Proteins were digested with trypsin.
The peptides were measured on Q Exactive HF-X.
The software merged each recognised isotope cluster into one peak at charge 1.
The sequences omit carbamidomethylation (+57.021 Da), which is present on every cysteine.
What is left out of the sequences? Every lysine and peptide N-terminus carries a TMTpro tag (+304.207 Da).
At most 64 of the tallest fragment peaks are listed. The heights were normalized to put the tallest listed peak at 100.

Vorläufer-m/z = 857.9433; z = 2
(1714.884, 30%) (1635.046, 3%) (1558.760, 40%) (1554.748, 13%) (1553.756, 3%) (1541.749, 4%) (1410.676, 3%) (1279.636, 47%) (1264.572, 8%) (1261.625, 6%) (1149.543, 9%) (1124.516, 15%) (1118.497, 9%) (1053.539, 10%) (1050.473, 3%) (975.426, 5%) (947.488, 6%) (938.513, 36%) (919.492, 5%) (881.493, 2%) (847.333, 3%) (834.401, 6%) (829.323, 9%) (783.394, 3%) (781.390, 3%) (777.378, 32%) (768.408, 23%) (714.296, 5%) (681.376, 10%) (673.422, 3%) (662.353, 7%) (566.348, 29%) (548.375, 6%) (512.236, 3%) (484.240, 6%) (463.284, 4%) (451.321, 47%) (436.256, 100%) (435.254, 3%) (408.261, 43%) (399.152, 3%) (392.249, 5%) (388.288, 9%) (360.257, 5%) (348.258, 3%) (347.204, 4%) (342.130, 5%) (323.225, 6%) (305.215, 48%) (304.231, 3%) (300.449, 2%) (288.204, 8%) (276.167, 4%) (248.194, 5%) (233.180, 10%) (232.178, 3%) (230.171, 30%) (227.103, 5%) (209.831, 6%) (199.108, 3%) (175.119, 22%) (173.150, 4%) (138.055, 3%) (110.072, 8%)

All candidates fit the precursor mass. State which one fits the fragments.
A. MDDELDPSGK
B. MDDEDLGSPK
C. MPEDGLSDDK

Answer: C, MPEDGLSDDK.

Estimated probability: 99%
Interpreted peaks: int. PE-28 = 199.108, int. PE = 227.103, whole tag = 305.215, int. PED = 342.130, int. PEDG = 399.152, a1 = 408.261, b1 = 436.256, y1 = 451.321, int. PEDGL = 512.236, y2 = 566.348, b3 = 662.353, y3 = 681.376, y4 = 768.408, b4 = 777.378, b5 = 834.401, y5 = 881.493, a6 = 919.492, y6 = 938.513, b6 = 947.488, y7 = 1053.539, b8 = 1149.543, y9-18 = 1261.625, b9 = 1264.572, y9 = 1279.636, precursor = 1714.884